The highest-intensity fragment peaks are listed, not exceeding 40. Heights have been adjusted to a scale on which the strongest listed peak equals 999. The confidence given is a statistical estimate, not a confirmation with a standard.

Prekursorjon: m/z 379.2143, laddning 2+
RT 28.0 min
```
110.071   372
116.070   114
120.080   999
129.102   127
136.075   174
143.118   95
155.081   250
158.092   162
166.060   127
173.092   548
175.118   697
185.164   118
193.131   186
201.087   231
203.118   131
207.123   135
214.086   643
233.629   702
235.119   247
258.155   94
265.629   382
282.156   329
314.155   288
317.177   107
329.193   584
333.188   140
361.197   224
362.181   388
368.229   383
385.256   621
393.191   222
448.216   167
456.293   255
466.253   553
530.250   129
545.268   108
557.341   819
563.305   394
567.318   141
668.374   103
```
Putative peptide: AETAPLR (confident, 98%)
Modified residues: none | Calculated mass: 756.4130 Da | Explained intensity: 31% | Bond coverage: 4 of 6 | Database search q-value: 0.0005 | Organism: Mycobacterium tuberculosis | Neutral mass: 756.414 Da
Annotation:
- y1, 175.118
- y3, 385.256
- y4, 456.293
- y5, 557.341
- b2, 201.087
- y1-NH3, 158.092
- y3-NH3, 368.229
- y6-H2O, 668.374
- a2, 173.092

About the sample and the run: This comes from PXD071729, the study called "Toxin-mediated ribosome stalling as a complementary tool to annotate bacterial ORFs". Organism of origin: Mycobacterium tuberculosis H37Rv. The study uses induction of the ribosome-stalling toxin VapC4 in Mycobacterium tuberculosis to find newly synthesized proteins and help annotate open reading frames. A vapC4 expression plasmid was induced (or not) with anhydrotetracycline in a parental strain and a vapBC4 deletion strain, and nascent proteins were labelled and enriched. Proteins were cut into peptides with trypsin. The instrument used was Orbitrap Eclipse.